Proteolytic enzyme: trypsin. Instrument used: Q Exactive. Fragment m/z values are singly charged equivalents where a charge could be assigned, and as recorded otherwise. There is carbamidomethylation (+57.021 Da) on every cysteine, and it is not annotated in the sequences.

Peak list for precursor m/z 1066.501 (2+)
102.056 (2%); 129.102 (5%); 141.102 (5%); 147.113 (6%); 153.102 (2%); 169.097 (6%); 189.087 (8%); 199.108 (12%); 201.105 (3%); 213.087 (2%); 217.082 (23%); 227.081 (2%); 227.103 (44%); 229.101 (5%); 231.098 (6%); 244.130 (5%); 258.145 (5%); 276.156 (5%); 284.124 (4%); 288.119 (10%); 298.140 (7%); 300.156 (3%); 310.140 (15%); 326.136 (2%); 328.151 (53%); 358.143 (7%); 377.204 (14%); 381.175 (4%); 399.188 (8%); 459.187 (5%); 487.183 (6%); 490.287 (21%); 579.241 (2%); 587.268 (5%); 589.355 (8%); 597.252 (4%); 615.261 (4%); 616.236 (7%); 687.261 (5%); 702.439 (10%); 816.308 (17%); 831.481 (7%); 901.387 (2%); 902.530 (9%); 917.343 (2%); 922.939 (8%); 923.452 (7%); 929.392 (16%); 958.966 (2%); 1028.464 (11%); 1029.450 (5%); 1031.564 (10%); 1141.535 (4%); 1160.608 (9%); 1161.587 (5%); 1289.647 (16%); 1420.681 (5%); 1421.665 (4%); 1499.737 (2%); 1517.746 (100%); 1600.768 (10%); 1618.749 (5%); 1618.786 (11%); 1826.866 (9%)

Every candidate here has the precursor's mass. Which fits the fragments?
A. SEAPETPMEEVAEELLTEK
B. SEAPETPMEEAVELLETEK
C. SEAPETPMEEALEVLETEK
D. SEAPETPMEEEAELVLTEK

Candidate D, SEAPETPMEEEAELVLTEK.

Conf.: 0.99
Annotation: {"102.056": "E immonium", "129.102": "y1-H2O", "141.102": "internal AP-CO", "147.113": "y1", "169.097": "internal AP", "189.087": "a2", "199.108": "internal TP", "201.105": "internal PM-CO", "213.087": "internal ET-H2O", "217.082": "b2", "227.103": "internal PE", "229.101": "internal PM", "231.098": "internal ET", "258.145": "y2-H2O", "276.156": "y2", "288.119": "b3", "298.140": "internal EAP", "310.140": "internal PET-H2O", "328.151": "internal PET", "358.143": "internal PME", "377.204": "y3", "399.188": "internal APET", "487.183": "internal PMEE", "490.287": "y4", "587.268": "a6", "589.355": "y5", "597.252": "b6-H2O", "615.261": "b6", "702.439": "y6", "831.481": "y7", "902.530": "y8", "922.939": "y16++", "1031.564": "y9", "1160.608": "y10", "1289.647": "y11", "1420.681": "y12", "1499.737": "y13-H2O", "1517.746": "y13", "1600.768": "y14-H2O", "1618.786": "y14", "1826.866": "y16-H2O"}